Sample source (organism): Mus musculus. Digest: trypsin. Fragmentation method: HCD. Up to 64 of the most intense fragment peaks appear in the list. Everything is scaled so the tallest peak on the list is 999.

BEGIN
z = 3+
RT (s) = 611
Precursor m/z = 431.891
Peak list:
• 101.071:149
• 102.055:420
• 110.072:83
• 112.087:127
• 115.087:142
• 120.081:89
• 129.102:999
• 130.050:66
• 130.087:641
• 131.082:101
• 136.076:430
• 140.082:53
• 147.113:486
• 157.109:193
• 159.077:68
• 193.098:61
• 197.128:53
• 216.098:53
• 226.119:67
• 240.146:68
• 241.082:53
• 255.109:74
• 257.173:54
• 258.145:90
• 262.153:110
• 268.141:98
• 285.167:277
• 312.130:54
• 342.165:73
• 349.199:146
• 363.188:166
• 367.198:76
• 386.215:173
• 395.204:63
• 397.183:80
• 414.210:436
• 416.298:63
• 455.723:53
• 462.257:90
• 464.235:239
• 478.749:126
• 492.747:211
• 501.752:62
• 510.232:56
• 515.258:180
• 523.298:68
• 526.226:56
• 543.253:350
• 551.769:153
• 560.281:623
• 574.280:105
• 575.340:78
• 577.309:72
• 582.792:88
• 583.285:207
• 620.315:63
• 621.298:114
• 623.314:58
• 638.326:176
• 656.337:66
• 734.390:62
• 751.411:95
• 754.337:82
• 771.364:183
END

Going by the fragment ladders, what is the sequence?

For the precursor at m/z 431.891 in charge state 3+, the neutral mass is 1292.651 Da.

y series (read from the C-terminus; start 19.018, water plus a proton):
y1 147.113: +128.095 = K
y3 367.198: +220.085 = a gap, perhaps G + Y
y4 523.298: +156.100 = R
y5 638.326: +115.028 = D
y6 751.411: +113.085 = L/I
From the final y ion to the whole peptide (MH+): 542.25 = residues not identified by this step

The b series goes from the N-terminus, and its starting value is a proton (1.007):
b2 285.167: +284.160 = a gap, perhaps Q + R
b3 414.210: +129.043 = E
b4 543.253: +129.043 = E
b5 656.337: +113.084 = L/I
b6 771.364: +115.027 = D

From these steps alone: [gap 284.160]EELDR[gap 220.085]K. L is written for L/I.

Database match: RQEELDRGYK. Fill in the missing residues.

284.160 Da is RQ, whose residues add up to 284.160.
220.085 Da is GY, whose residues add up to 220.085.
Whole peptide: calculated 1292.647 Da, measured 1292.651.

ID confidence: 99%
Annotation:
101.07	imm. Q
102.06	imm. E
112.09	imm. R-NH3
129.10	y1-H2O
130.09	y1-NH3
136.08	imm. Y
147.11	y1
257.17	a2
262.15	y4²⁺
268.14	b2-NH3
285.17	b2
367.20	y3
386.22	a3
397.18	b3-NH3
414.21	b3
455.72	b7-NH3²⁺
464.24	b7²⁺
492.75	b8²⁺
515.26	a4
523.30	y4
526.23	b4-NH3
543.25	b4
560.28	y9-H2O²⁺
574.28	b9²⁺
620.32	y5-H2O
621.30	y5-NH3
638.33	y5
656.34	b5
734.39	y6-NH3
751.41	y6
754.34	b6-NH3
771.36	b6